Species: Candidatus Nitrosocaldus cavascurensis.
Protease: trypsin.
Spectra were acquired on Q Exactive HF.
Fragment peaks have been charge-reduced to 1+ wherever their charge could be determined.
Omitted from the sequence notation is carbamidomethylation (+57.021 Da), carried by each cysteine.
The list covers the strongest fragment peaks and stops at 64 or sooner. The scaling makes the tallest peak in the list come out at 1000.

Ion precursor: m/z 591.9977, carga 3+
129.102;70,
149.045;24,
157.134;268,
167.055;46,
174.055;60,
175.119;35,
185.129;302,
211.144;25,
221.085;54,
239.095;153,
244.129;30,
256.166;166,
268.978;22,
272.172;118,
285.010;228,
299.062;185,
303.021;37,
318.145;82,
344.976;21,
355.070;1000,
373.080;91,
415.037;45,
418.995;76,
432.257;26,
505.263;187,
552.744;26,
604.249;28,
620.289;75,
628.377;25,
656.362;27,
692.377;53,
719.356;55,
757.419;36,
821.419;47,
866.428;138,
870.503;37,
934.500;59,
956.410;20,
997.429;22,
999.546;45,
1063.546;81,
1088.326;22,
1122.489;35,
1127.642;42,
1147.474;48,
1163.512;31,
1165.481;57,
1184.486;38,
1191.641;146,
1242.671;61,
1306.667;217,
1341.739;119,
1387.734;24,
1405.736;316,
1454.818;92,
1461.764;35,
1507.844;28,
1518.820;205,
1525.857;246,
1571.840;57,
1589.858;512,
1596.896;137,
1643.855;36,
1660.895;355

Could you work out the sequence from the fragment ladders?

The precursor sits at m/z 591.9977 with charge 3+, so the neutral mass is 1772.971 Da.

y ions read from the C-terminal end; the starting point is water plus a proton (19.018):
y? 432.257: +413.239 = unidentified residues
y? 692.377: +260.120 = a gap that fits L/I + M(+15.99), or P + Y (order open)
y? 821.419: +129.042 = E
y? 934.500: +113.081 = L/I
y? 1063.546: +129.046 = E
y? 1191.641: +128.095 = K
y? 1306.667: +115.026 = D
y? 1405.736: +99.069 = V
y? 1518.820: +113.084 = L/I
y? 1589.858: +71.038 = A
y? 1660.895: +71.037 = A
MH+ minus the last y ion: 113.08 = L/I

From a start of one proton (1.007), the b ions read from the N-terminal end:
b2 185.129: +184.122 = a gap that fits A + L/I (order open)
b3 256.166: +71.037 = A

Partial sequence: LAALVDKELE<260.120><413.239>. L stands for leucine or isoleucine, which have the same mass.

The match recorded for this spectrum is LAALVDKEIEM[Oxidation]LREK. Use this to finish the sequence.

260.120 = M[Oxidation]L (calculated 260.119)
413.239 = REK (calculated 413.239)
Its calculated mass is 1772.971 Da, and the precursor gives 1772.971.

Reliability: 0.99
Ion assignments: y3 = 432.257 | y5 = 692.377 | y6 = 821.419 | y7 = 934.500 | y8 = 1063.546 | y9 = 1191.641 | y10 = 1306.667 | y11 = 1405.736 | y12 = 1518.820 | y13 = 1589.858 | y14 = 1660.895 | b2 = 185.129 | b3 = 256.166 | y1-H2O = 129.102 | y5-CH4SO = 628.377 | y6-CH4SO = 757.419 | y7-CH4SO = 870.503 | y8-CH4SO = 999.546 | y9-CH4SO = 1127.642 | y10-CH4SO = 1242.671 | y11-CH4SO = 1341.739 | y11-H2O = 1387.734 | y12-CH4SO = 1454.818 | y13-CH4SO = 1525.857 | y13-H2O = 1571.840 | y14-CH4SO = 1596.896 | y14-NH3 = 1643.855 | a2 = 157.134 | int DK = 244.129